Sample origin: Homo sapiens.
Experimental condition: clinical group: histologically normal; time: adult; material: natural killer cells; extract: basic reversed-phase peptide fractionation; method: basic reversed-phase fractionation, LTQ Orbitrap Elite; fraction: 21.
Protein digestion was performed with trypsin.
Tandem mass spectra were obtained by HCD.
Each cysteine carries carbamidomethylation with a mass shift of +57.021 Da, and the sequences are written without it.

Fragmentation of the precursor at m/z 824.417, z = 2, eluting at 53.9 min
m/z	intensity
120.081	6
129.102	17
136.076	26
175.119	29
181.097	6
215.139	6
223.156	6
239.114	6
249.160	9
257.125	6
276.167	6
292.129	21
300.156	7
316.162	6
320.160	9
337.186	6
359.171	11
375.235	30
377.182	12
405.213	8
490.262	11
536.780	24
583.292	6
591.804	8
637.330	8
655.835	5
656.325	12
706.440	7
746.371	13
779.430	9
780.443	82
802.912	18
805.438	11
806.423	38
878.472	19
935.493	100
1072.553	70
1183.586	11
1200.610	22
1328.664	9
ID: [Carbamyl]-LYQQHGAGLFDVTR (99%)
Modifications: carbamylation on the N-terminus
Monoisotopic mass: 1646.8165 Da
Source protein: Tripeptidyl-peptidase 1 (TPP1, O14773)
Residues: 507-520
Protein's organism: Homo sapiens
Stretches of unproven order: A7-L9
Peaks accounted for: {"imm. F": 120.081, "a1": 129.102, "imm. Y": 136.076, "y1": 175.119, "int(QQ)": 257.125, "y2": 276.167, "int(YQ)": 292.129, "b2": 320.160, "y3": 375.235, "y4": 490.262, "y10++": 536.780, "y11-H2O++": 591.804, "y5": 637.330, "y12-H2O++": 655.835, "y12-NH3++": 656.325, "y13++": 746.371, "y8": 878.472, "y9": 935.493, "y10": 1072.553, "y11-NH3": 1183.586, "y11": 1200.610, "y12": 1328.664}